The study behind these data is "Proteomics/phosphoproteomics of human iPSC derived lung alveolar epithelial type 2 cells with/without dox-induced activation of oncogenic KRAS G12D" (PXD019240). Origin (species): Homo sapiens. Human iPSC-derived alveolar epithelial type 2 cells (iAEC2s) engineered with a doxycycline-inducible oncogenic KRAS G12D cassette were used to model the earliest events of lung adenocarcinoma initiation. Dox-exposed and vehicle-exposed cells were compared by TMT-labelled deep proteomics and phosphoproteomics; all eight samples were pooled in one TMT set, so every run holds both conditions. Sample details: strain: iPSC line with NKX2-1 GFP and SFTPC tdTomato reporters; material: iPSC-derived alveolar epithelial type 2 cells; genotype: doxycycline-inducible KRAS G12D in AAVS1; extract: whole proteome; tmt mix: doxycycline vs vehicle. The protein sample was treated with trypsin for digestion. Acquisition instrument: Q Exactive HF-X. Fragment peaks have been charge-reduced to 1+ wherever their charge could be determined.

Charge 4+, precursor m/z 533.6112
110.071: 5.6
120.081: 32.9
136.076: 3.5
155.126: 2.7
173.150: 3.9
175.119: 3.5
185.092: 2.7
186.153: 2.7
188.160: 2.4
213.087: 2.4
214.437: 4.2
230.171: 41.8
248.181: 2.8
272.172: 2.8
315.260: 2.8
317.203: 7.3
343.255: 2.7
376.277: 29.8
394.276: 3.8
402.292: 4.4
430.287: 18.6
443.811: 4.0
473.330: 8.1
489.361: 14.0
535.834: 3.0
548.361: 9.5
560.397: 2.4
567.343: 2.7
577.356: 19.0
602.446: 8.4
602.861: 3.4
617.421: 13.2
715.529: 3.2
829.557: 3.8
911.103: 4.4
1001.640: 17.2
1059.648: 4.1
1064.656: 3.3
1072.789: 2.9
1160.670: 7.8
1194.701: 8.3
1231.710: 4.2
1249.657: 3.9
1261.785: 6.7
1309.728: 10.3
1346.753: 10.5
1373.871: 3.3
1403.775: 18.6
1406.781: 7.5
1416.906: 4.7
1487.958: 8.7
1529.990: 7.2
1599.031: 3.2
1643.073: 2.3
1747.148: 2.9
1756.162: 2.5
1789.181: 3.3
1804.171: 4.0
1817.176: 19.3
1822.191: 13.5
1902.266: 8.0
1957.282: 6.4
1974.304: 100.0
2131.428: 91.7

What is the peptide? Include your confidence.
[TMT6plex]-LK[TMT6plex]ETEK[TMT6plex]ILIK[TMT6plex] (99%)

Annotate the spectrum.
- y1+ +K[TMT6plex], 376.277
- y2+ +I, 489.361
- y3+ +L, 602.446
- y4+ +I, 715.529
- y5+ +K[TMT6plex], 1072.789
- y9+, 1789.181
- b1+ +[TMT6plex]-L, 343.255
- b3+ +K[TMT6plex]E, 829.557
- b5+ +TE, 1059.648
- b6+ +K[TMT6plex], 1416.906
- b7+ +I, 1529.990
- b8+ +L, 1643.073
- b8+++, 548.361
- b9+ +I, 1756.162
- a1+, 315.260
- p+, 2131.428
- cleaved tag, 230.171

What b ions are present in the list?
b1, b3, b5, b6, b7, b8 and b9.